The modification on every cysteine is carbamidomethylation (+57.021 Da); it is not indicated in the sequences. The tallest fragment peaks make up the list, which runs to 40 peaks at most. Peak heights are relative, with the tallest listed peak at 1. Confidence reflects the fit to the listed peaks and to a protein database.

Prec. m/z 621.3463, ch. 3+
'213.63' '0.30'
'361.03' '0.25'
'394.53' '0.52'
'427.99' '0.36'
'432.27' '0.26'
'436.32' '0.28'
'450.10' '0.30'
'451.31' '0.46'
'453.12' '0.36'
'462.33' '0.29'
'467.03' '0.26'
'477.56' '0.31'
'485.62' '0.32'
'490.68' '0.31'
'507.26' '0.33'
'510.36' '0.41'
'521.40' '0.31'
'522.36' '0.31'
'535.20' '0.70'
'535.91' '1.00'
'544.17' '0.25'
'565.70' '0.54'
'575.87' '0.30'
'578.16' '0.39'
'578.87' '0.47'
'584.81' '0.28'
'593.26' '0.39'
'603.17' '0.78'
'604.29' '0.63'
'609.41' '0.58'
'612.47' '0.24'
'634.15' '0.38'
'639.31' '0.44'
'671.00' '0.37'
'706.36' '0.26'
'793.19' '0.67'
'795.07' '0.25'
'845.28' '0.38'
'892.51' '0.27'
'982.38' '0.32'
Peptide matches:
1. FRGKPLSIAVSEDMVGR [0.90]
Bond coverage: 7 of 16 | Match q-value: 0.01 | Observed mass: 1861.017 Da | Order not fixed by the main ion series: F1-G3, K4-P5, L6-I8, E12-D13, M14-R17
Assignments: 535.20 b10++; 793.19 y7; 578.87 b11++; 639.31 y12++; 485.62 b9++; 450.10 b8++; 462.33 y4; 892.51 y8; 706.36 y6; 361.03 b3

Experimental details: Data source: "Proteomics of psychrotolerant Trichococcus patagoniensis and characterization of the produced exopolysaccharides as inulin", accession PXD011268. The sample is from Trichococcus patagoniensis. Conditions of this sample: strain: DSM 18806T; material: cells; treatment: growth at 0 °C; extract: French press lysate, in-gel tryptic digest; fraction: gel slice b. The proteins were cleaved with trypsin. Instrument = LTQ Orbitrap; fragmentation = CID. Low-resolution MS/MS; allow 0.5 m/z on fragment masses.